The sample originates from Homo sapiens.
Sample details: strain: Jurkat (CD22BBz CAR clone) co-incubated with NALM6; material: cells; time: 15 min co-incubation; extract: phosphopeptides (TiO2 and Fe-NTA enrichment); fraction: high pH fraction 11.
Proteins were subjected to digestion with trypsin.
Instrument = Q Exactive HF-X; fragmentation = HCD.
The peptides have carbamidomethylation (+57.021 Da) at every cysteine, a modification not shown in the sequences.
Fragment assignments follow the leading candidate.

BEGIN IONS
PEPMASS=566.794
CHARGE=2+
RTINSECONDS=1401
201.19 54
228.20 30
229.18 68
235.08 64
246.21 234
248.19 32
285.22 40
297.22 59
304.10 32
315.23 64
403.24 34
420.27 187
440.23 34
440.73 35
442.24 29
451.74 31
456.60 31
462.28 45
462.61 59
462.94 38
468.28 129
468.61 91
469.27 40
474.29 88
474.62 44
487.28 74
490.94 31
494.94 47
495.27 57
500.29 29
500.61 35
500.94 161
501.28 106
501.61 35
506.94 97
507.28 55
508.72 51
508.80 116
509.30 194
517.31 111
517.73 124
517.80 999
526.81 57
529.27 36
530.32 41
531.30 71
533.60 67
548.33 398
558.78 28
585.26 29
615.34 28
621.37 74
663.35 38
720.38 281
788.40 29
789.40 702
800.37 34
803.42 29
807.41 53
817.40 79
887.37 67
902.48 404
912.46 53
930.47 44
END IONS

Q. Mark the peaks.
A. b2-H2O at 228.20, b2-NH3 at 229.18, b2 at 246.21, b3-H3PO4 at 315.23, y4-NH3 at 403.24, y4 at 420.27, y9-H3PO4²⁺ at 451.74, b5-H3PO4 at 487.28, parent-H3PO4²⁺ at 517.80, y5-NH3 at 531.30, y5 at 548.33, b5 at 585.26, b6-H3PO4 at 615.34, y6 at 663.35, y7 at 720.38, y8-H3PO4 at 789.40, y8 at 887.37, y9-H3PO4 at 902.48

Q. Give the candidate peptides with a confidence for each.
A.
#1 K(+4.03)LS(+79.97)GDQPAAR(+6.02) (confidence 99%)